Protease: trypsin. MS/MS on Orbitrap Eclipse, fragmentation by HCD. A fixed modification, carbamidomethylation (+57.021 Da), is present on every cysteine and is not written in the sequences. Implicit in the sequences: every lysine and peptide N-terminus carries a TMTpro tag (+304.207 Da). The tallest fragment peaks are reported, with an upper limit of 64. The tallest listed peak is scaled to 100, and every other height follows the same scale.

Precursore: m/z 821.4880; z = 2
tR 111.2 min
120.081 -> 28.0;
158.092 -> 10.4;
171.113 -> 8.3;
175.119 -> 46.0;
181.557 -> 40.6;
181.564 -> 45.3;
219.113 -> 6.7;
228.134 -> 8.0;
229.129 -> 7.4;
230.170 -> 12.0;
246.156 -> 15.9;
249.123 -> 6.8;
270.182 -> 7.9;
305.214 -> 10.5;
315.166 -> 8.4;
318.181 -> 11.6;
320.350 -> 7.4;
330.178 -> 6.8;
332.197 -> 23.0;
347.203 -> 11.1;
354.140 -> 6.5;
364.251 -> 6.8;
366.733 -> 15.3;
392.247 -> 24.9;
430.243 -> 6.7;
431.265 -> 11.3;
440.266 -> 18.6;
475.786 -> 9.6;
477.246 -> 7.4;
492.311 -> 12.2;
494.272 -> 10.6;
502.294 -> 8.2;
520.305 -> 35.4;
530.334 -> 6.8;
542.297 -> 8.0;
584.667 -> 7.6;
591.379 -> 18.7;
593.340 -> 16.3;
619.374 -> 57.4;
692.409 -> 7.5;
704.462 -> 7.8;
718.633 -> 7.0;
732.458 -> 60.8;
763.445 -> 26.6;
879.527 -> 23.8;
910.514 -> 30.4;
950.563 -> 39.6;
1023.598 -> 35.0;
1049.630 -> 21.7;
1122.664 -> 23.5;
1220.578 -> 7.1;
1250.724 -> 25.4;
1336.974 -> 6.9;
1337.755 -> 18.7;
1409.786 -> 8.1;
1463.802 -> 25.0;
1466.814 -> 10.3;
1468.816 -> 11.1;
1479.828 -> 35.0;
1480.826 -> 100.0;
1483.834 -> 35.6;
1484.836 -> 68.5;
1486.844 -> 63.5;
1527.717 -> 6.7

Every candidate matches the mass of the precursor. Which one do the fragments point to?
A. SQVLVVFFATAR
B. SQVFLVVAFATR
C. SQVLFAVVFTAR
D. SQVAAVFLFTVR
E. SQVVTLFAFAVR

C. Series b and y, matched ions: 11 for A, 11 for B, 18 for C, 7 for D and 7 for E.

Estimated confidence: confident
Peak labels: 732.458 [b4], 619.374 [b3], 175.119 [y1], 950.563 [b6], 520.305 [b2], 1023.598 [y9], 910.514 [y8], 120.081 [Imm-F], 763.445 [y7], 1250.724 [y11], 392.247 [b1], 879.527 [b5], 1122.664 [y10], 332.197 [internal LFA], 1049.630 [b7], 591.379 [a3], 593.340 [y5], 246.156 [y2], 492.311 [a2], 318.181 [internal FAV], 431.265 [internal VLFA], 347.203 [y3], 494.272 [y4], 305.214 [cleaved tag], 158.092 [y1-NH3], 171.113 [internal AV], 502.294 [b2-H2O], 228.134 [internal QV], 270.182 [internal AVV], 704.462 [a4], 692.409 [y6], 477.246 [y4-NH3], 229.129 [y2-NH3], 330.178 [y3-NH3], 249.123 [internal FT], 364.251 [a1], 219.113 [internal FA]